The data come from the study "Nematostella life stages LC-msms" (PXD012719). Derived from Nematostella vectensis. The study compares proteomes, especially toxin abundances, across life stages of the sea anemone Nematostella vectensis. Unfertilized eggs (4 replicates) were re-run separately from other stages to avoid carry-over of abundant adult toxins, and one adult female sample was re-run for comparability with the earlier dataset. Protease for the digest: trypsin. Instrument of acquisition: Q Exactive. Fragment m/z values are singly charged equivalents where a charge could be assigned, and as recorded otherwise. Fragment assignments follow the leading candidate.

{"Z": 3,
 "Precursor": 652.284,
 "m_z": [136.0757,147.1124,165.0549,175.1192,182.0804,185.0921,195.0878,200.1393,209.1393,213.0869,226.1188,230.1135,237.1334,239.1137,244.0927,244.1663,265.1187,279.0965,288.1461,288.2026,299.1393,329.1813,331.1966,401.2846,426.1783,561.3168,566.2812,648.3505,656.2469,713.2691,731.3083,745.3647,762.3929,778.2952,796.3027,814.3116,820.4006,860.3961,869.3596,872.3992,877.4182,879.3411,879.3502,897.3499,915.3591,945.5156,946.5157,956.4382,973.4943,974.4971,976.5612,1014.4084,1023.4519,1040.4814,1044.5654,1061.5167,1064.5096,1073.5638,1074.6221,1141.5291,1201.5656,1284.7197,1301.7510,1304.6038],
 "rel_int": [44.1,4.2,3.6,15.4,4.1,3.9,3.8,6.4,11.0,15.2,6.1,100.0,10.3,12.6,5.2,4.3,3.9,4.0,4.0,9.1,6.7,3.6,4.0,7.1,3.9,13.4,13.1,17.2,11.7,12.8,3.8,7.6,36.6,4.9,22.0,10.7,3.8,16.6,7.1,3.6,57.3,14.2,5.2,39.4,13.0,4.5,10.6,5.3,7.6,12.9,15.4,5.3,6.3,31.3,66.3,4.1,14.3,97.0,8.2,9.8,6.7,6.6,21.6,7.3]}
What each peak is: 136.0757: immonium Y, 175.1192: y1, 209.1393: a2, 237.1334: b2, 265.1187: int TY, 279.0965: int YD, 288.2026: y2, 401.2846: y3, 561.3168: y4, 648.3505: y5, 656.2469: b6, 713.2691: b7, 745.3647: y6-NH3, 762.3929: y6, 796.3027: b8-H2O, 814.3116: b8, 860.3961: y7-NH3, 877.4182: y7, 897.3499: b9-H2O, 915.3591: b9, 1023.4519: y8-NH3, 1040.4814: y8, 1141.5291: y9
Candidate peptides:
  HVC[+57.0215]GSDGTTYDNSC[+57.0215]LLR, very strong
Formula: C78H123N25O30S2 | Calculated monoisotopic mass: 1953.8309 Da | Matched intensity: 43% | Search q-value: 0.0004 | Neutral mass: 1953.830 Da